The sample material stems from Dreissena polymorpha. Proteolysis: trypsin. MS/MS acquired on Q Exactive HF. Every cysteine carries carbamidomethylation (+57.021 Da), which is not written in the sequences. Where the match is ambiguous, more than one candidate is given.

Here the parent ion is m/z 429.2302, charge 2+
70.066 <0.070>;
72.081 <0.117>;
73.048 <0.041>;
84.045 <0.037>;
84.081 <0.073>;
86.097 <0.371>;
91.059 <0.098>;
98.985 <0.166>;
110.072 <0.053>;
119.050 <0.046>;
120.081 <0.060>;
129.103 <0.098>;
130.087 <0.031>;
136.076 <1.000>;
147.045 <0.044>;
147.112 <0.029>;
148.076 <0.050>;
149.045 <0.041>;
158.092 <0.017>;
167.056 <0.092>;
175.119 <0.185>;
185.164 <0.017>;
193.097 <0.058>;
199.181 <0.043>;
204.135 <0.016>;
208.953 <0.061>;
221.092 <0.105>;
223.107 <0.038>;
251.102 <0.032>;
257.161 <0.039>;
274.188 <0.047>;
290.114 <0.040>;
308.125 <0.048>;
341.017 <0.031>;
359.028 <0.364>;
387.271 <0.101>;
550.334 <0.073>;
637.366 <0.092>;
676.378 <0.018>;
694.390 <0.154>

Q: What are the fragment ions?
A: 136.08 -> imm Y, 86.10 -> imm L/I, 175.12 -> y1+, 694.39 -> y6+, 72.08 -> imm V, 221.09 -> b2+, 387.27 -> y3+, 637.37 -> y5+, 550.33 -> y4+, 193.10 -> a2+, 308.13 -> b3+, 274.19 -> y2+, 290.11 -> b3-H2O+, 257.16 -> y2-NH3+, 223.11 -> internal SY-CO, 251.10 -> internal SY, 676.38 -> y6-H2O+, 158.09 -> y1-NH3+

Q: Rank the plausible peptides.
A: YGSYLVR (secure, 99%)

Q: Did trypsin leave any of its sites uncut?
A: None present.

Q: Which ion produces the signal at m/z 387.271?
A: For m/z 387.271, the assignment is y3+: the last 3 residues (LVR), charge 1+.

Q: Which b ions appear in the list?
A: b2 and b3.